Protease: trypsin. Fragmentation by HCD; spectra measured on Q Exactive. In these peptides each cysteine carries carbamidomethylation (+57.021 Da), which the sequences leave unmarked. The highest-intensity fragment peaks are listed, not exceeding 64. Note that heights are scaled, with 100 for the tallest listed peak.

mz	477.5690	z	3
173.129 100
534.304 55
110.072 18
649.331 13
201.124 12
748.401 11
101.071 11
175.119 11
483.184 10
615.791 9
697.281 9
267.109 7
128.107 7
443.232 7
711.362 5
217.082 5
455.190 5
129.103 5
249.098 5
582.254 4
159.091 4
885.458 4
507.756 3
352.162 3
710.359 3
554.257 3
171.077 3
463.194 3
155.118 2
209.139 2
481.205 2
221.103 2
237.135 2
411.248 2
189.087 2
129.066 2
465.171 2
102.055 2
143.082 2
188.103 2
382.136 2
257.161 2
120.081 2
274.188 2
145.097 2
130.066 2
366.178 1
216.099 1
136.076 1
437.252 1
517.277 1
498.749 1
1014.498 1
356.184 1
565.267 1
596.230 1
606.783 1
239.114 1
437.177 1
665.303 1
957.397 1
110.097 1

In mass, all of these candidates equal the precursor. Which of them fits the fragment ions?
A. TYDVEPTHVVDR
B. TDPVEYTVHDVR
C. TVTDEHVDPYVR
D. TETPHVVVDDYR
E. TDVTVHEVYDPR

C, that is, TVTDEHVDPYVR. Tally of matched b and y ions: 1 for A, 3 for B, 13 for C, 1 for D and 5 for E.

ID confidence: very high
Marked peaks: {"imm E": 102.055, "imm H": 110.072, "imm Y": 136.076, "a(2)": 173.129, "y(1)": 175.119, "int. TD-28": 189.087, "b(2)": 201.124, "int. HV-28": 209.139, "int. TD": 217.082, "int. HV": 237.135, "int. EH-28": 239.114, "int. EH-18": 249.098, "y(2)-17": 257.161, "int. EH": 267.109, "y(2)": 274.188, "int. HVD": 352.162, "int. EHV": 366.178, "int. DEH": 382.136, "y(3)": 437.252, "y(7)^2": 443.232, "int. DEHV": 481.205, "int. TDEH": 483.184, "y(8)-18^2": 498.749, "y(8)^2": 507.756, "y(4)-17": 517.277, "y(4)": 534.304, "y(9)^2": 565.267, "y(10)-18^2": 606.783, "y(10)^2": 615.791, "y(5)": 649.331, "y(6)": 748.401, "y(7)": 885.458, "y(8)": 1014.498}